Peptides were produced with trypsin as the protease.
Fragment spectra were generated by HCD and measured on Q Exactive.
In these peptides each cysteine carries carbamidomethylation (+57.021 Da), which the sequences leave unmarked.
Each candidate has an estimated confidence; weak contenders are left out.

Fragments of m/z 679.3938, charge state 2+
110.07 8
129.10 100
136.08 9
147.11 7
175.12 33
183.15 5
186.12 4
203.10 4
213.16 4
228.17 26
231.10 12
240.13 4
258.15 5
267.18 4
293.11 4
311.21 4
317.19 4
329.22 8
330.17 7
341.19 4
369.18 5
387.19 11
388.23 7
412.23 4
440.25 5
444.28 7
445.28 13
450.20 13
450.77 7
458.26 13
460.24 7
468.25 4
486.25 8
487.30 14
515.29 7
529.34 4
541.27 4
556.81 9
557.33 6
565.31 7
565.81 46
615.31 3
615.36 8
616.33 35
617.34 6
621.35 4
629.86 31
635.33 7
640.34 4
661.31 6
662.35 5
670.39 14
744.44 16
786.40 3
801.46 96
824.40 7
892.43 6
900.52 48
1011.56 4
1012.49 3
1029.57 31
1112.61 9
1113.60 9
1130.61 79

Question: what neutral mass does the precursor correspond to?
1356.773 Da. Working: subtract the proton mass 1.00728 from the m/z, then multiply by 2.

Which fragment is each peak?
175.12 is y1, 186.12 is internal GK, 203.10 is internal TE-CO, 228.17 is b2, 231.10 is internal TE, 240.13 is internal KE-H2O, 258.15 is internal KE, 311.21 is b3-H2O, 317.19 is y3, 329.22 is b3, 330.17 is internal TEV, 387.19 is internal TEVG, 388.23 is y4, 440.25 is b4-H2O, 450.77 is y9++, 458.26 is b4, 487.30 is y5, 515.29 is y10++, 529.34 is a5, 556.81 is y11-H2O++, 557.33 is b5, 565.81 is y11++, 629.86 is y12++, 670.39 is precursor-H2O++, 744.44 is y7, 801.46 is y8, 900.52 is y9, 1011.56 is y10-H2O, 1029.57 is y10, 1130.61 is y11

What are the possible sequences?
{"VKTEVGKEVAAAR": "99%"}

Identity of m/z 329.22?
The ion b3 accounts for m/z 329.22: the first 3 residues (VKT), charge 1+.

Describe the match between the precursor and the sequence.
The error is +0.4 ppm, given a calculated m/z of 679.3935.

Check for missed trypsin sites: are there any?
The number of missed sites is 2: after K2 and K7.